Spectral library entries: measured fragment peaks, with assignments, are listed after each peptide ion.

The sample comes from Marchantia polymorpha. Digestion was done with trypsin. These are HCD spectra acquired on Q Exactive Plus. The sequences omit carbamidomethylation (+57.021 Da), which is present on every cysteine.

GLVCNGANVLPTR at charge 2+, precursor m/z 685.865
101.071;86 int GA-CO,102.055;54,104.053;55,
110.071;158,112.087;54 Imm-R-NH3,117.102;76,
120.081;140,129.066;59 int GA,129.103;301,
130.086;56,133.043;109 Imm-C(cam),136.076;323,
143.118;313 a2,147.112;107,157.134;82,
159.091;92,171.113;370 b2,173.129;65,
175.119;359 y1,183.112;58,185.128;57,
186.123;54,211.108;66,215.138;60,
225.097;80,225.159;64,240.133;53,
243.108;64 int NGA,246.156;70,260.105;102 int VC,
261.160;61,270.180;192 b3,275.079;110 int CN,
278.115;55,288.100;117,303.176;82,
311.180;57,332.102;52 int CNG,373.219;1000 y3,
401.174;63,420.148;62,486.303;450 y4,
526.245;68 b5-H2O,551.275;65 y10++,584.255;76 b6-NH3,
585.366;139 y5,588.316;58,641.379;103,
699.415;242 y6,770.453;124 y7,794.382;57,
795.380;78,827.471;481 y8,829.421;52,
865.406;130,866.414;166,941.522;526 y9,
964.485;72,965.483;135,1067.956;57,
1084.509;160 y10-NH3,1101.545;601 y10,1102.534;121,
1200.596;137
P(correct): 99%

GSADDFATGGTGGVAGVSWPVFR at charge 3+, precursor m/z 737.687
105.066;350,120.081;158 Imm-F,129.102;197 int GV-CO,
130.086;65,136.076;407,147.113;188,
157.097;57 int GV,159.091;315 Imm-W,175.119;148 y1,
181.061;147,187.108;61 int VS,190.053;77,
198.087;118 b3-H2O,199.072;98,216.098;553 b3,
219.080;78,233.092;76,246.124;68,
246.181;182,251.102;116,256.091;70,
259.657;102 y4++,273.119;204,279.097;240,
322.186;59 y2,331.123;56 b4,334.106;60,
348.118;148,366.129;298,403.159;82,
408.185;68,428.144;61 b5-H2O,430.301;87,
432.245;80,446.151;64 b5,501.281;96 y4-NH3,
518.308;955 y4,547.282;60,583.276;72,
664.257;61 b7,694.341;170,704.387;433 y5,
791.419;1000 y6,794.925;231,844.465;89,
844.959;122,864.447;421,887.976;123,
888.478;171,890.490;153 y7,947.509;656 y8,
977.531;165,978.536;192,998.020;113,
998.520;273,1018.546;456 y9,1076.425;142 b13-H2O,
1094.442;129 b13,1145.604;133,1175.478;65,
1193.508;56 b14,1195.604;68,1196.608;100,
1244.668;127
P(correct): 99%

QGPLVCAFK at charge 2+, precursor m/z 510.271
101.071;186 a1,102.055;214,110.071;264,
120.081;510 Imm-F,127.087;62 int GP-CO,129.066;63,
129.102;510 y1-H2O,130.065;78,130.086;229 y1-NH3,
136.075;200,138.055;111,140.082;115,
141.065;131,143.117;107,147.112;385 y1,
155.081;175 int GP,158.092;90 a2,159.076;64,
159.091;142,168.076;351 b2-H2O,169.061;122 b2-NH3,
170.059;82,173.092;127,175.119;243,
183.077;87,183.149;216 int PL-CO,186.087;127 b2,
187.144;80,197.128;64,199.180;86,
211.144;109 int PL,215.138;123,219.079;63,
232.074;124 int CA,266.113;688 b3-NH3,272.171;110,
294.180;310 y2,303.144;114,312.177;89,
331.142;78 int VCA,351.202;546,365.217;152 y3,
378.212;67 b4-H2O,379.143;98 int CAF,379.196;191 b4-NH3,
417.730;409 y7++,450.272;79,477.282;80 b5-H2O,
501.264;1000 parent-H2O++,513.281;69,525.248;803 y4,
550.259;96,624.316;705 y5,637.308;70 b6-H2O,
646.359;63,652.336;74,669.395;71,
708.352;156 b7-H2O,737.401;234 y6,832.419;98,
834.453;382 y7,835.446;105,855.412;71 b8-H2O,
891.474;119 y8
P(correct): 99%

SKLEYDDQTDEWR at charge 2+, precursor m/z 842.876
129.102;1000,136.075;54 Imm-Y,147.112;56,
159.091;173 Imm-W,175.118;335 y1,197.164;58,
198.123;144 b2-H2O,215.138;62 int LE-CO,216.134;680 b2,
230.129;60,243.133;112 int LE,258.123;120,
270.181;110,272.123;109,294.181;53,
311.206;263 b3-H2O,329.217;315 b3,356.124;60,
361.197;295 y2,373.150;161,385.208;59,
399.224;115,444.185;85,458.261;177 b4,
461.212;53,478.760;54,490.240;219 y3,
517.309;109,572.245;69,605.263;57 y4,
621.321;81 b5,657.344;179,704.831;53,
705.850;62,706.318;123 y5,712.303;76,
714.856;157,730.312;70,736.349;79 b6,
746.373;144,750.367;59,799.355;65 y12++,
825.387;67,825.896;120,833.879;100,
834.385;501,834.904;270,851.373;82 b7,
949.400;280 y7,956.512;807,1057.562;99,
1059.543;73,1064.423;373 y8,1073.480;54,
1074.486;55,1114.584;437,1187.557;71,
1195.506;57 b10,1227.489;582 y9,1242.634;123,
1338.511;69 y10-H2O,1356.529;510 y10,1428.683;65,
1469.612;559 y11
P(correct): 99%

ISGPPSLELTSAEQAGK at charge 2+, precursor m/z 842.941
100.940;96,101.010;78,101.139;78,
110.071;86,120.081;84,127.087;236 int GP-CO,
129.102;190 y1-H2O,136.075;78,141.148;85,
147.112;154 y1,155.081;172 int GP,170.640;90,
175.119;191,240.099;100,240.134;112 b3-H2O,
266.533;80,277.373;93,326.948;82,
403.230;104 y4,437.287;103,603.305;107 y6,
634.349;117 b7-H2O,652.298;102,690.343;145 y7,
707.295;171,714.372;1000 y14++,729.334;200,
742.880;354 y15++,777.203;95,777.346;95,
780.360;152,786.386;131 y16++,791.388;215 y8,
904.463;255 y9,1033.520;494 y10,1066.170;120,
1146.595;158 y11,1330.663;486 y13
P(correct): 99%

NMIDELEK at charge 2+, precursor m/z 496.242
102.055;398 Imm-E,104.053;258 Imm-M,120.081;386,
129.102;485 y1-H2O,130.086;372 y1-NH3,136.076;196,
141.065;102,143.118;129,147.112;774 y1,
153.065;208,157.134;128,158.092;207,
169.096;113,169.133;118,170.092;1000,
171.113;126,173.128;110,175.118;646,
185.164;127,187.144;522,197.128;455,
201.122;122,212.036;99,215.139;798,
217.135;130,218.095;690 a2,225.123;183,
229.063;200 b2-NH3,229.117;140,235.107;144,
243.132;337,244.092;210,244.164;139,
246.091;306 b2,254.150;159,258.143;151 y2-H2O,
264.631;124,276.155;230 y2,282.144;118,
288.202;283,293.633;215,322.144;349,
325.120;198,328.184;211,339.164;166,
358.161;302 int IDE,389.237;194 y3,435.270;311,
479.213;224,506.307;502,518.279;223 y4,
587.374;230,633.307;812 y5,635.350;356,
659.274;103,662.366;139,671.273;154,
746.391;958 y6,749.390;681,777.386;258,
792.473;147,800.315;170,877.423;142 y7,
887.414;145
P(correct): 99%